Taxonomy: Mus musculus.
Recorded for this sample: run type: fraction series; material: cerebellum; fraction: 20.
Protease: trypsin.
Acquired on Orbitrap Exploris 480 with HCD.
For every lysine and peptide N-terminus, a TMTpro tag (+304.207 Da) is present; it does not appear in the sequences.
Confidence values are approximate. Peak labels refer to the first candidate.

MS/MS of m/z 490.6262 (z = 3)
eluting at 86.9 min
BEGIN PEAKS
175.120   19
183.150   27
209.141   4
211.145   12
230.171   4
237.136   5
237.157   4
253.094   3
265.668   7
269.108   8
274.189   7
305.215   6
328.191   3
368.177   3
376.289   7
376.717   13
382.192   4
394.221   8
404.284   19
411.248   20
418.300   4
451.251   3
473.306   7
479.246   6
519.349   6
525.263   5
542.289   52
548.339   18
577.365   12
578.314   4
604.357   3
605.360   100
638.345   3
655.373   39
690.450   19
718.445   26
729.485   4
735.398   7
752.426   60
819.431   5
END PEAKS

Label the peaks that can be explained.
175.120 is y1, 274.189 is y2, 411.248 is y3, 542.289 is y4, 655.373 is y5, 328.191 is y5²⁺, 752.426 is y6, 376.717 is y6²⁺, 404.284 is b1, 548.339 is b3, 605.360 is b4, 718.445 is b5, 394.221 is y3-NH3, 525.263 is y4-NH3, 638.345 is y5-NH3, 735.398 is y6-NH3, 473.306 is b2-H2O, 376.289 is a1, 577.365 is a4, 690.450 is a5, 183.150 is LP-CO internal, 209.141 is HV-CO internal, 211.145 is LP internal, 237.136 is HV internal, 269.108 is MH internal, 368.177 is MHV internal, 382.192 is LMH internal, 479.246 is PLMH internal, 578.314 is PLMHV internal, 305.215 is cleaved tag

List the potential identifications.
  VSGGLPLMHVR 99%